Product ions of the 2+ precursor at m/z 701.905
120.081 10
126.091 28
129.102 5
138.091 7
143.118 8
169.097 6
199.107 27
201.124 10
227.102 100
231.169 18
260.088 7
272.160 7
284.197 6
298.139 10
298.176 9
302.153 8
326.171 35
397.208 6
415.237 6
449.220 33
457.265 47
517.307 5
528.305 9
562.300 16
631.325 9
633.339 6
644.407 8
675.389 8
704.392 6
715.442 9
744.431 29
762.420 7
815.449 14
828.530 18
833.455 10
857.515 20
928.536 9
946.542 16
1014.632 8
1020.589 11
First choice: FMK(+42.01)IISLAPEVL
Chance of being right: 0.85
Formula: C67H111N13O17S | Calculated mass: 1401.7942 Da | Bond coverage: 7 of 11
Peaks accounted for: 457.265 -> y4, 326.171 -> internal PEV, 449.220 -> b3, 126.091 -> imm K(ac)-NH3, 231.169 -> y2, 946.542 -> b8, 562.300 -> b4, 120.081 -> imm F, 298.139 -> internal APE, 928.536 -> b8-H2O, 528.305 -> y5, 143.118 -> imm K(ac), 675.389 -> b5, 762.420 -> b6, 272.160 -> internal SLA, 415.237 -> internal MK(+42.01)I, 397.208 -> internal APEV

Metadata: Sample details: method: data-dependent acquisition. Protein cleavage by trypsin. Precursor fragmentation: HCD.